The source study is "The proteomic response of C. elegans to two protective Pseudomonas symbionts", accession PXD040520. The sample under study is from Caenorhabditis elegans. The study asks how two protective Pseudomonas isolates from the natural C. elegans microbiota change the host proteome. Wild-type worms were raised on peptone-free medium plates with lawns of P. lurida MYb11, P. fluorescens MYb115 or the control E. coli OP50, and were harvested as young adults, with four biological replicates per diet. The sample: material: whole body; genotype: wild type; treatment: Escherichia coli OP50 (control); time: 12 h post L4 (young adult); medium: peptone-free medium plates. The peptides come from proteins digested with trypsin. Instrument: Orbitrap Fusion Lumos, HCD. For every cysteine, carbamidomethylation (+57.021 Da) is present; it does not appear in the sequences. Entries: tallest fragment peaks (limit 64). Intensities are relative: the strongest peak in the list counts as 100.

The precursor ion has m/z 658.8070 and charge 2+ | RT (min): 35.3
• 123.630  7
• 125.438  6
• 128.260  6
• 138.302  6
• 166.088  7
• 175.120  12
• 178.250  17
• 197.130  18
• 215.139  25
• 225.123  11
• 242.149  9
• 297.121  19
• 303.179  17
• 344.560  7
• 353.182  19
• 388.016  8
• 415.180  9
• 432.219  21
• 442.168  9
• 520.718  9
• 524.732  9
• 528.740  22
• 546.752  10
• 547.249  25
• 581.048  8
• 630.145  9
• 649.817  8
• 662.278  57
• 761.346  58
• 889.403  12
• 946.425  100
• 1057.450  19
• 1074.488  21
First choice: ELQGQVDDEQR
How sure: firm
Elemental formula: C52H85N17O23; Calculated mass: 1315.6004 Da; Precursor mass error: -0.7 ppm; Intensity explained: 71%; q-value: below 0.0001; Protein match: Myosin-1 (myo-1, P02567); Position in protein: 1659-1669; Order not fixed by the main ion series: E1-L2
Ion assignments: {"y1": 175.120, "a2": 215.139, "b2-18": 225.123, "internal LQ": 242.149, "y2": 303.179, "b3-18": 353.182, "y3": 432.219, "y9-18(2+)": 528.740, "y4": 547.249, "y5": 662.278, "y6": 761.346, "y7": 889.403, "y8": 946.425, "y9-17": 1057.450, "y9": 1074.488}